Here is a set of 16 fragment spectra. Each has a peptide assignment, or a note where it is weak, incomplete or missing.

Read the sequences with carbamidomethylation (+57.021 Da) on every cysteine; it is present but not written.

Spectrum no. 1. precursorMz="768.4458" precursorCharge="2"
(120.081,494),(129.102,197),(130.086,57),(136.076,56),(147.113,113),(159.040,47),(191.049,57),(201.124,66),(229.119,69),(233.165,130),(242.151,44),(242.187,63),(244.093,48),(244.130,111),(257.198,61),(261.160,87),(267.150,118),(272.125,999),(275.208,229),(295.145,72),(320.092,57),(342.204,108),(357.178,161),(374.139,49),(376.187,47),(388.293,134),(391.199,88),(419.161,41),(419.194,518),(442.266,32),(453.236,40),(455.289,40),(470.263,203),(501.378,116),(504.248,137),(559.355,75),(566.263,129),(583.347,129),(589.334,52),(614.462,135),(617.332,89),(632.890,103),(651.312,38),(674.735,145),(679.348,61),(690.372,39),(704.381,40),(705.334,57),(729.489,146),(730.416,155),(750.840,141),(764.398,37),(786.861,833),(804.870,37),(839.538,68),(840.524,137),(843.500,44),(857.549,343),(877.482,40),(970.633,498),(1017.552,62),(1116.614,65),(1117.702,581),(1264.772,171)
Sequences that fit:
  [Acetyl]-DLFFIQDILIKK picked at isotope +1 (confidence 90%)
Annotation: 120.081 = imm. F | 129.102 = y1-H2O | 130.086 = y1-NH3 | 147.113 = y1 | 257.198 = y2-H2O | 275.208 = y2 | 342.204 = internal-DIL | 357.178 = internal-IQD | 388.293 = y3 | 455.289 = internal-DILI | 470.263 = internal-IQDI | 501.378 = y4 | 504.248 = internal-FIQD | 559.355 = y9++ | 614.462 = y5 | 632.890 = y10++ | 729.489 = y6 | 839.538 = y7-H2O | 840.524 = y7-NH3 | 857.549 = y7 | 970.633 = y8 | 1117.702 = y9 | 1264.772 = y10

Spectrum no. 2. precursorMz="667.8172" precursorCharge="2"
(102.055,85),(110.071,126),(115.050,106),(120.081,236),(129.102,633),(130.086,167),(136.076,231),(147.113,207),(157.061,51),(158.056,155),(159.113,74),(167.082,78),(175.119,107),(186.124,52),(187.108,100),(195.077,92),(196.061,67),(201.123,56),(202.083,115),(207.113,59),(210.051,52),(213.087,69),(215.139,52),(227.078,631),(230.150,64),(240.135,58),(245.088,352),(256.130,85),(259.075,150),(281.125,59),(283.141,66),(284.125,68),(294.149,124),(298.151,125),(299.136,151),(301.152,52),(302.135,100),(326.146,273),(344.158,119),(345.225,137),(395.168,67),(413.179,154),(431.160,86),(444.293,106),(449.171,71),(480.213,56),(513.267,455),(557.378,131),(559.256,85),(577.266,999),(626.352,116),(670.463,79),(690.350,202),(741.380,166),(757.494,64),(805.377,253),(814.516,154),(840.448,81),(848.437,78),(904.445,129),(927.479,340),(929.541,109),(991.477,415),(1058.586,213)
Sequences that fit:
  [Acetyl]-N[Deamidated]SVSVDLPGEM[Oxidation]K (confidence 90%)
Annotation: 102.055 = imm. E | 129.102 = y1-H2O | 130.086 = y1-NH3 | 147.113 = y1 | 230.150 = y2-CH4SO | 284.125 = internal-PGE | 294.149 = y2 | 302.135 = internal-SVD | 431.160 = internal-PGEM[Oxidation] | 480.213 = y4 | 513.267 = y5-CH4SO | 559.256 = y5-H2O | 577.266 = y5 | 626.352 = y6-CH4SO | 690.350 = y6 | 741.380 = y7-CH4SO | 805.377 = y7 | 840.448 = y8-CH4SO | 904.445 = y8 | 927.479 = y9-CH4SO | 991.477 = y9

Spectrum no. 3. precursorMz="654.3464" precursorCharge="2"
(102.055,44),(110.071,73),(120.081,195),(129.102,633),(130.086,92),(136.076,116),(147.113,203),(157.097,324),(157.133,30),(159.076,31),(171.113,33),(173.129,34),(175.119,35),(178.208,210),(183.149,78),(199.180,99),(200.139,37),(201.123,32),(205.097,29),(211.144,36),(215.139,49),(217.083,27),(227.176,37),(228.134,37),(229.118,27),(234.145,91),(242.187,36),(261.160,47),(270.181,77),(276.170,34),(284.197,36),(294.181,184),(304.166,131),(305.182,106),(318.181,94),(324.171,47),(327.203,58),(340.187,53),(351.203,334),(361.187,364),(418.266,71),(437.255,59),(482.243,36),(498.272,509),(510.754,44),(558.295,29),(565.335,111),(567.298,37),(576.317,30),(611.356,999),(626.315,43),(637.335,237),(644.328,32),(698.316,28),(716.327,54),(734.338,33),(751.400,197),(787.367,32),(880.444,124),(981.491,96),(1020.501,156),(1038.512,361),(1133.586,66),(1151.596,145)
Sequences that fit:
  [Acetyl]-IIGTEGEFLASK picked at isotope +1 (confidence 90%)
Annotation: 102.055 = imm. E | 120.081 = imm. F | 129.102 = y1-H2O | 130.086 = y1-NH3 | 147.113 = y1 | 234.145 = y2 | 305.182 = y3 | 418.266 = y4 | 482.243 = y9-H2O++ | 510.754 = y10-H2O++ | 565.335 = y5 | 567.298 = y11-H2O++ | 751.400 = y7 | 880.444 = y8 | 981.491 = y9 | 1020.501 = y10-H2O | 1038.512 = y10 | 1133.586 = y11-H2O | 1151.596 = y11

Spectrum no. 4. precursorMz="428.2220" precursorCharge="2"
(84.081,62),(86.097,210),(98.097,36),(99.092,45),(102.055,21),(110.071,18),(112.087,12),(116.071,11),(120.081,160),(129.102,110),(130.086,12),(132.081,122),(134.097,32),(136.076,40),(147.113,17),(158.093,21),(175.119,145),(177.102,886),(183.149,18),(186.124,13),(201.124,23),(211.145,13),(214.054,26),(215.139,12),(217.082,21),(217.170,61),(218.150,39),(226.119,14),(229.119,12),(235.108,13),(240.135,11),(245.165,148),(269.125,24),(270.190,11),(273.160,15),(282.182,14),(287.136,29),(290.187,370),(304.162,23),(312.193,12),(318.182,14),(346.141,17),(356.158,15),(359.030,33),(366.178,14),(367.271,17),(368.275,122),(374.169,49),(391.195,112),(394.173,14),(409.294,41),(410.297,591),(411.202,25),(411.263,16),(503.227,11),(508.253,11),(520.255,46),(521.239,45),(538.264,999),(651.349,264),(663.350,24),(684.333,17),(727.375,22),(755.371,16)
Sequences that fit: no peptide assigned

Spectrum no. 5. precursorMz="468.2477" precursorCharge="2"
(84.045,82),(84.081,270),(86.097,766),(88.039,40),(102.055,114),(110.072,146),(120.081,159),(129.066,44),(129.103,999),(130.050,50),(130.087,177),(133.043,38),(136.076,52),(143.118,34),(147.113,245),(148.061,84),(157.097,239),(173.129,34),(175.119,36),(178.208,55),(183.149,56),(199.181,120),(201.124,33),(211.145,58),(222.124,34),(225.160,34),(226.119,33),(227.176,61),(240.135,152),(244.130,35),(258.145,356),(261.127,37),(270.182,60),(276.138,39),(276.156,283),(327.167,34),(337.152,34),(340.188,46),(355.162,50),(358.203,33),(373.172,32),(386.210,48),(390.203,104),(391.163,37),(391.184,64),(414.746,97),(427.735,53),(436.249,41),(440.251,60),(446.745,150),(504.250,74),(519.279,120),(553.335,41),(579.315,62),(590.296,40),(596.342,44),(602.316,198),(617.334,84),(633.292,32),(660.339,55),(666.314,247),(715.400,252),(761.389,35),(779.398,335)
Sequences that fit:
  [Acetyl]-ILM[Oxidation]KDEK picked at isotope +1 (confidence 90%)
Annotation: 84.045 = imm. E-H2O | 84.081 = imm. K-NH3 | 86.097 = imm. L/I | 88.039 = imm. D | 102.055 = imm. E | 129.103 = y1-H2O | 130.087 = y1-NH3 | 147.113 = y1 | 258.145 = y2-H2O | 276.156 = y2 | 358.203 = y6-CH4SO++ | 373.172 = y3-H2O | 390.203 = y6++ | 391.163 = internal-M[Oxidation]KD | 391.184 = y3 | 504.250 = internal-LM[Oxidation]KD | 519.279 = y4 | 602.316 = y5-CH4SO | 666.314 = y5 | 715.400 = y6-CH4SO | 761.389 = y6-H2O | 779.398 = y6

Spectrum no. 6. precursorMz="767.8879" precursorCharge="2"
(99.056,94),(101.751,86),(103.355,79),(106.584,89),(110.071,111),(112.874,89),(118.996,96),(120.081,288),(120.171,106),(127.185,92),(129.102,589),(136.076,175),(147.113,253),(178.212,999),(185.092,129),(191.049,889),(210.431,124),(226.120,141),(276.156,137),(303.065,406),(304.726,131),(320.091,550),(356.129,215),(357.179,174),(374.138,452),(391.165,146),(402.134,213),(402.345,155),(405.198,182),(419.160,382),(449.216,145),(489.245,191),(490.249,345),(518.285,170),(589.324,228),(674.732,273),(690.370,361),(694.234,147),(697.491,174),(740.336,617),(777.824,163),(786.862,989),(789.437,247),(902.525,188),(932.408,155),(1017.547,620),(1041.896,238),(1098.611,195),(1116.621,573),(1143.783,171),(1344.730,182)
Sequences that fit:
  [Acetyl]-M[Oxidation]EVVDLVTAIEEK picked at isotope +1 (confidence 90%)
Annotation: 129.102 = y1-H2O | 147.113 = y1 | 276.156 = y2 | 405.198 = y3 | 518.285 = y4 | 589.324 = y5 | 690.370 = y6 | 789.437 = y7 | 902.525 = y8 | 1017.547 = y9 | 1098.611 = y10-H2O | 1116.621 = y10 | 1344.730 = y12

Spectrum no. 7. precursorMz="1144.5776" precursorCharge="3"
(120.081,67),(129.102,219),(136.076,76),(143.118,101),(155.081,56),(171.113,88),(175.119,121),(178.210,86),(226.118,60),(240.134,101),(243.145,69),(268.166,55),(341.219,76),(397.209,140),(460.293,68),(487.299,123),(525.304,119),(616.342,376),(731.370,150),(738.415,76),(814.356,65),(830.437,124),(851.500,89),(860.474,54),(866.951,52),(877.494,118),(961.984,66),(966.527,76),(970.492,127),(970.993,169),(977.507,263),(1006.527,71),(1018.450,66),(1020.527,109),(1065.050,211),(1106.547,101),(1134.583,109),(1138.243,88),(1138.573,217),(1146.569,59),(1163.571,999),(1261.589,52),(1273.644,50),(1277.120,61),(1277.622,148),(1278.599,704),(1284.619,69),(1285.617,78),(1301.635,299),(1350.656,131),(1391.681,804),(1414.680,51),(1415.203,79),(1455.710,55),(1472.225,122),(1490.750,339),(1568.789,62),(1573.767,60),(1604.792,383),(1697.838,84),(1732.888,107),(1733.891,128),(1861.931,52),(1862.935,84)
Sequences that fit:
  GLLGFNKFTCYPGLEKNVLDGEFVDENVVR picked at isotope +2 (confidence 99%)
Annotation: 120.081 = imm. F | 136.076 = imm. Y | 143.118 = a2 | 155.081 = internal-PG | 171.113 = b2 | 175.119 = y1 | 243.145 = internal-NK | 268.166 = internal-PGL | 341.219 = b4 | 397.209 = internal-PGLE | 487.299 = y4 | 525.304 = internal-PGLEK | 616.342 = y5 | 731.370 = y6 | 830.437 = y7 | 860.474 = b8-NH3 | 866.951 = y15++ | 877.494 = b8 | 961.984 = b17-NH3++ | 970.492 = b17++ | 970.993 = b17++ 13C | 977.507 = y8 | 1065.050 = y19++ | 1106.547 = y9 | 1138.243 = p-NH3+++ | 1138.573 = b10 | 1163.571 = y10 | 1273.644 = a11 | 1277.120 = y22++ | 1277.622 = y22++ 13C | 1278.599 = y11 | 1284.619 = b11-NH3 | 1285.617 = b11-NH3 13C | 1301.635 = b11 | 1350.656 = y23++ | 1391.681 = y12 | 1455.710 = b13 | 1472.225 = b26++ | 1490.750 = y13 | 1568.789 = b14 | 1573.767 = y27++ | 1604.792 = y14 | 1697.838 = b15 | 1732.888 = y15 | 1733.891 = y15 13C | 1861.931 = y16 | 1862.935 = y16 13C

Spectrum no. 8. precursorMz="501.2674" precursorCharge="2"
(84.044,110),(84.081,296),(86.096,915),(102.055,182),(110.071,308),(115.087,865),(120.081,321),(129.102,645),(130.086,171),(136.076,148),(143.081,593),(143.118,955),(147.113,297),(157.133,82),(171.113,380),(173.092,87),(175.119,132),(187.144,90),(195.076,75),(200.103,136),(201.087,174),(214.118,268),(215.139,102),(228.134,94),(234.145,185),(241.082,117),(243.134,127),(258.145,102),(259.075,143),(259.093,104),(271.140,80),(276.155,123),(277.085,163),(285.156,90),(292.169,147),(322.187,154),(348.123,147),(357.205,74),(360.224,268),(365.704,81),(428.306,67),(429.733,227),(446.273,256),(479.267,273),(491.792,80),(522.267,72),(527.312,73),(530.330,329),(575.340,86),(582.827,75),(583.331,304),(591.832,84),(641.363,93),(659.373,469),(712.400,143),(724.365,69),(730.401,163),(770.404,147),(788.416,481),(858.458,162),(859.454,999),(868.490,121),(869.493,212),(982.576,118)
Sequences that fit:
  [Acetyl]-VAEEGINVK picked at isotope +1 (confidence 90%)
Annotation: 84.044 = imm. E-H2O | 84.081 = imm. K-NH3 | 86.096 = imm. L/I | 102.055 = imm. E | 129.102 = y1-H2O | 130.086 = y1-NH3 | 147.113 = y1 | 285.156 = internal-GIN | 360.224 = y3 | 530.330 = y5 | 641.363 = y6-H2O | 659.373 = y6 | 770.404 = y7-H2O | 788.416 = y7 | 859.454 = y8

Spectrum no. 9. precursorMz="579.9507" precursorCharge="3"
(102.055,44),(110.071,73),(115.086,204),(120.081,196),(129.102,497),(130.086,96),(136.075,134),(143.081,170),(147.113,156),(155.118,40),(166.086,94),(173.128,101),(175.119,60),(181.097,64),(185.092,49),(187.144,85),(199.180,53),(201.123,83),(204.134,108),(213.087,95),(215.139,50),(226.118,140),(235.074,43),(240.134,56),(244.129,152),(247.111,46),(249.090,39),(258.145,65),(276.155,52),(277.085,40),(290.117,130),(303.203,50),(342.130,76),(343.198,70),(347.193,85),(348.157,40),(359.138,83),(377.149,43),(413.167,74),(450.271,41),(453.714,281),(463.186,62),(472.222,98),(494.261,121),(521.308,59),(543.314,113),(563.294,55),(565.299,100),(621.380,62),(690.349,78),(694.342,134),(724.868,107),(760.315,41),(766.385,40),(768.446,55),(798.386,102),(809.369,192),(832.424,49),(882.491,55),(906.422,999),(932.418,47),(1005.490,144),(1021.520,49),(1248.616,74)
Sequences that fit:
  [Acetyl]-VM[Oxidation]SIDKVPDEAFAEK picked at isotope +1 (confidence 99%)
Annotation: 102.055 = imm. E | 120.081 = imm. F | 129.102 = y1-H2O | 130.086 = y1-NH3 | 147.113 = y1 | 173.128 = internal-SI-CO | 185.092 = internal-PD-CO | 201.123 = internal-SI | 213.087 = internal-PD | 235.074 = internal-M[Oxidation]S | 244.129 = internal-DK | 258.145 = y2-H2O | 276.155 = y2 | 342.130 = internal-PDE | 343.198 = internal-DKV | 347.193 = y3 | 348.157 = a3 | 413.167 = internal-PDEA | 453.714 = y8++ | 463.186 = internal-M[Oxidation]SID | 494.261 = y4 | 565.299 = y5 | 694.342 = y6 | 724.868 = y13++ | 766.385 = y14-CH4SO++ | 798.386 = y14++ | 809.369 = y7 | 906.422 = y8 | 1005.490 = y9 | 1248.616 = y11

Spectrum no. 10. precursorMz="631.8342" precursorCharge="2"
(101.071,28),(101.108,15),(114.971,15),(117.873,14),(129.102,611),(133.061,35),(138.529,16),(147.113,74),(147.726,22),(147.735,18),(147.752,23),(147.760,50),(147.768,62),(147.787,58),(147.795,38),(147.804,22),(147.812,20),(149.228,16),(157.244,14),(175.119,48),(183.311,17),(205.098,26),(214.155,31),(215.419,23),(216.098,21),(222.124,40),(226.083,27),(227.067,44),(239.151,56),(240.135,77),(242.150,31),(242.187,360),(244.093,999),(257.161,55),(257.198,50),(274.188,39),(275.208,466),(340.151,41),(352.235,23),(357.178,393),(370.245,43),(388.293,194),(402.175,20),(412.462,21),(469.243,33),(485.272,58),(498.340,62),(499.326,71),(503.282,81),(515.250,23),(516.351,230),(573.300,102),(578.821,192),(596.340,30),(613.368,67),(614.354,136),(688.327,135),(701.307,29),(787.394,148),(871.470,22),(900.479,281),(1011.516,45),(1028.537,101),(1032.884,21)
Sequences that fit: not identified

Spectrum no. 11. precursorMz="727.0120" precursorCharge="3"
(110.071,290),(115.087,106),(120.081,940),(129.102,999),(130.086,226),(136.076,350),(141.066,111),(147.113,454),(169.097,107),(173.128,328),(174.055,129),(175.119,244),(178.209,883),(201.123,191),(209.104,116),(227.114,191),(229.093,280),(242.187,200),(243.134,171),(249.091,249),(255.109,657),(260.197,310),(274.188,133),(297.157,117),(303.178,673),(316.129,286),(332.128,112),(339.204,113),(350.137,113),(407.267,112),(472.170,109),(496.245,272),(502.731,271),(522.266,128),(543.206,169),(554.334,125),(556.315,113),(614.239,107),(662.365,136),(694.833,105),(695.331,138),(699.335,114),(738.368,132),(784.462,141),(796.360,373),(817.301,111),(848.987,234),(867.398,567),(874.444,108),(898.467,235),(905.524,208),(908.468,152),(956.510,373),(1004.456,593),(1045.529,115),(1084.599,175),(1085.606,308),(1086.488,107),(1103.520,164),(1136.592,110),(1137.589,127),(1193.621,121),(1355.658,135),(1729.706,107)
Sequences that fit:
  KLFRT[Phospho]IS[Phospho]PFM[Oxidation]IFN[Deamidated]M[Oxidation]LK (confidence 95%)
Annotation: 120.081 = imm. F | 129.102 = y1-H2O | 130.086 = y1-NH3 | 147.113 = y1 | 242.187 = b2 | 260.197 = y2 | 522.266 = y4 | 699.335 = b10++ | 908.468 = b7-H3PO4 | 1086.488 = b8-NH3 | 1103.520 = b8 | 1355.658 = y11-H3PO4

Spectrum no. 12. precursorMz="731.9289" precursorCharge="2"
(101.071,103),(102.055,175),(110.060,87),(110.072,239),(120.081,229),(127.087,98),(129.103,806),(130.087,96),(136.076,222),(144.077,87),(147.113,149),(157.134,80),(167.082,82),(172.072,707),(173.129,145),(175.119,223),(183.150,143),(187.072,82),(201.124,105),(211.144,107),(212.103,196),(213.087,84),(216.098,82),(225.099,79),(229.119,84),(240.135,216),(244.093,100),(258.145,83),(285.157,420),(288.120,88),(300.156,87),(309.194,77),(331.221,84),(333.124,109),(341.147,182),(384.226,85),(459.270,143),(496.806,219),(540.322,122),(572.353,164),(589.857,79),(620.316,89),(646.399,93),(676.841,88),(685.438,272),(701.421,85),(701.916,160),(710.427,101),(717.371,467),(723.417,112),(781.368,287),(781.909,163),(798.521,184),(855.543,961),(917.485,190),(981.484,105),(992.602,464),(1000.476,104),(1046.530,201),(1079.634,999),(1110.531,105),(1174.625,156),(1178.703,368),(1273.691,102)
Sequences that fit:
  [Acetyl]-Q[Deamidated]IVSHGIIILNGR (confidence 70%)
  [Acetyl]-QIVSHGIIILNGR picked at isotope +1 (confidence 20%)
The extra dalton could be deamidation or an isotope peak.
Annotation (first sequence): 110.072 = imm. H | 175.119 = y1 | 285.157 = internal-LNG | 459.270 = y4 | 496.806 = y9++ | 540.322 = y10++ | 572.353 = y5 | 589.857 = y11++ | 646.399 = y12++ | 685.438 = y6 | 723.417 = p-NH3++ | 798.521 = y7 | 855.543 = y8 | 992.602 = y9 | 1079.634 = y10 | 1178.703 = y11

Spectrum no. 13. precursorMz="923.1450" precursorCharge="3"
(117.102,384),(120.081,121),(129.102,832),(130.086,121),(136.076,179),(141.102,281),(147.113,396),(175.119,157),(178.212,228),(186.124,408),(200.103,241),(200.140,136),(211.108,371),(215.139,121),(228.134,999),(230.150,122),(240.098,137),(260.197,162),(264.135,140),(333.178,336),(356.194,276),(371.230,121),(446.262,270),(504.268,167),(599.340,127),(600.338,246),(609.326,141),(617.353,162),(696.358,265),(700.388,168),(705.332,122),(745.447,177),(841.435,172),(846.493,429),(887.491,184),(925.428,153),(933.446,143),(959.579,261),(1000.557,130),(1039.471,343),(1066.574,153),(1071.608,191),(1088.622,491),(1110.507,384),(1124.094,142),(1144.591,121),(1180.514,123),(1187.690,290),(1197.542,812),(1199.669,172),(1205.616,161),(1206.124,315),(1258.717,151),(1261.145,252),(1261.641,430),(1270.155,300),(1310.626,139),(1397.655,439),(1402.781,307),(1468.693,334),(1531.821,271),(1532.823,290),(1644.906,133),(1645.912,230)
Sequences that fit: no confident match

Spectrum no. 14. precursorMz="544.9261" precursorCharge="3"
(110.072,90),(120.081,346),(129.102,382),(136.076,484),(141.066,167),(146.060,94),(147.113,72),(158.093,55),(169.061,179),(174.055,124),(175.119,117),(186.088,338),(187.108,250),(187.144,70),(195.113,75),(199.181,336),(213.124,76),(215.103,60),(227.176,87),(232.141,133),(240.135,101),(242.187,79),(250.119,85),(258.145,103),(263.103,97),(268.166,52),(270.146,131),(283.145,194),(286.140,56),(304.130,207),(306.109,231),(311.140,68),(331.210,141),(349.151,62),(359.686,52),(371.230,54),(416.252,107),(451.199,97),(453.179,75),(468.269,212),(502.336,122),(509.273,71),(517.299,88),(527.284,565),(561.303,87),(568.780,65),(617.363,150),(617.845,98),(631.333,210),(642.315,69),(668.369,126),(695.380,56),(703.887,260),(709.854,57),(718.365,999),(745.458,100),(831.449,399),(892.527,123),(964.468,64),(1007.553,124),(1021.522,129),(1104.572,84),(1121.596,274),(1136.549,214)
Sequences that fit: no confident match

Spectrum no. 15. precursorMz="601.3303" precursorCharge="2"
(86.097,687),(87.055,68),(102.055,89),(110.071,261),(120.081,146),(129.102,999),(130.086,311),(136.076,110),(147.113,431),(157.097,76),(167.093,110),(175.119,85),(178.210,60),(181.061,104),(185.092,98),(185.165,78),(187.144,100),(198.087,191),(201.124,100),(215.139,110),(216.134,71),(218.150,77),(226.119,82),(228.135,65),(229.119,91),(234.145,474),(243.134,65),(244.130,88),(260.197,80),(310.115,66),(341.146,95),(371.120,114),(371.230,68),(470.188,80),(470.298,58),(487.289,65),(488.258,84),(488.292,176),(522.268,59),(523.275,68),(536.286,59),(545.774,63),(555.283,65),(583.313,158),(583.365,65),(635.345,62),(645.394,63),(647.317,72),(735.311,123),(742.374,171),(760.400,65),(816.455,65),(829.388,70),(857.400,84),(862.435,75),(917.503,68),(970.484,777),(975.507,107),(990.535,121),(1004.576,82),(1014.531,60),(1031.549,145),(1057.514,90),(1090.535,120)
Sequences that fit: none found

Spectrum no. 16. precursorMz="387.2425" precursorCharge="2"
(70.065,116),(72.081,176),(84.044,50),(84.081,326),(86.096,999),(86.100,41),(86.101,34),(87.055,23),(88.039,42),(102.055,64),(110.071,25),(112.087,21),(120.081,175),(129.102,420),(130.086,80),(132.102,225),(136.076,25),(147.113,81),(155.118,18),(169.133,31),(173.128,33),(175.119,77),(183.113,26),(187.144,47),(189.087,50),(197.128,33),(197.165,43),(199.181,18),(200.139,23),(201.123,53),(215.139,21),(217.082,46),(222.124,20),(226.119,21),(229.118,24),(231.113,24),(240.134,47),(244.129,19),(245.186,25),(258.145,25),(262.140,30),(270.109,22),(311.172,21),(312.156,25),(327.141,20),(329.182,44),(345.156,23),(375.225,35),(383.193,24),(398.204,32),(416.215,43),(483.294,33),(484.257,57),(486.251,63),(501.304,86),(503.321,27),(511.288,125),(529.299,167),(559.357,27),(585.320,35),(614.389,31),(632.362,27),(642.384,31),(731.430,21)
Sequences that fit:
  [Acetyl]-KSASILI (confidence 99%)
Annotation: 84.081 = imm. K-NH3 | 86.096 = imm. L/I | 132.102 = y1 | 240.134 = b2-H2O | 245.186 = y2 | 258.145 = b2 | 311.172 = b3-H2O | 312.156 = b3-NH3 | 329.182 = b3 | 398.204 = b4-H2O | 416.215 = b4 | 501.304 = a5 | 511.288 = b5-H2O | 529.299 = b5 | 614.389 = a6 | 642.384 = b6

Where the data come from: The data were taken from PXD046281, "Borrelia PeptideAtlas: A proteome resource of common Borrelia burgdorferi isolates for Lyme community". The sample is from Borreliella burgdorferi. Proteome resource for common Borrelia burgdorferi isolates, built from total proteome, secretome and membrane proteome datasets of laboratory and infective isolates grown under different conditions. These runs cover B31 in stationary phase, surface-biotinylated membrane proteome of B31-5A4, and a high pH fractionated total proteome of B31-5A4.